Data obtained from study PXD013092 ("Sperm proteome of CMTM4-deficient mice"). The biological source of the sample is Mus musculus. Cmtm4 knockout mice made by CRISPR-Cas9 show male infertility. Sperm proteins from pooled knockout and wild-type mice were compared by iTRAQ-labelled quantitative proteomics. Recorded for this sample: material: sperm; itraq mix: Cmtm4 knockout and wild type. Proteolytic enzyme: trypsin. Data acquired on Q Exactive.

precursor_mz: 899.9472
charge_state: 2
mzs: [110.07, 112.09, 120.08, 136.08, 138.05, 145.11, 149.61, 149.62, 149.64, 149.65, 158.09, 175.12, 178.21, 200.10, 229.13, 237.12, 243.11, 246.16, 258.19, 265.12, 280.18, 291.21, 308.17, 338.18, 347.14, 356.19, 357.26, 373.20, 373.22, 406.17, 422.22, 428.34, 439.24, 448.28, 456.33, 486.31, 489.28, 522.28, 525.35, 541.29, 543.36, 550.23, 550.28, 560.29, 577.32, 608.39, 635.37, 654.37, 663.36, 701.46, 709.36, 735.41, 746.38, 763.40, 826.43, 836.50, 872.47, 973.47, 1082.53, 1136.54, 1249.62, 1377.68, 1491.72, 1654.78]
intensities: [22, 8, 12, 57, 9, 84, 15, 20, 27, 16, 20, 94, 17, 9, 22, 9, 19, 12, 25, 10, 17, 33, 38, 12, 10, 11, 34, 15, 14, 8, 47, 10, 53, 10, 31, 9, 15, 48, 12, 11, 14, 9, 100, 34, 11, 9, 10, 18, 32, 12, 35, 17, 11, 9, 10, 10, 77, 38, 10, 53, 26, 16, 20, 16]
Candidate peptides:
* [iTRAQ4plex]-YNQLYTYGYGSVAR (firm, 99%)
Mods: an iTRAQ 4-plex tag on the N-terminus
Mass error: -0.5 ppm
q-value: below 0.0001
Species: Mus musculus
Observed mass: 1797.880 Da
Order not shown by the fragments: T6-Y7, G8-Y9, G10-V12
Peak identities: 112.09 is Imm-R-NH3, 136.08 is Imm-Y, 145.11 is whole tag, 158.09 is y1-NH3, 175.12 is y1, 229.13 is y2-NH3, 237.12 is internal YT-CO, 243.11 is internal NQ, 246.16 is y2, 265.12 is internal YT, 280.18 is a1, 308.17 is b1, 356.19 is internal NQL, 422.22 is b2, 489.28 is y5, 522.28 is a3, 550.28 is b3, 635.37 is a4, 663.36 is b4, 709.36 is y7, 826.43 is b5, 973.47 is y9, 1136.54 is y10, 1249.62 is y11, 1377.68 is y12, 1491.72 is y13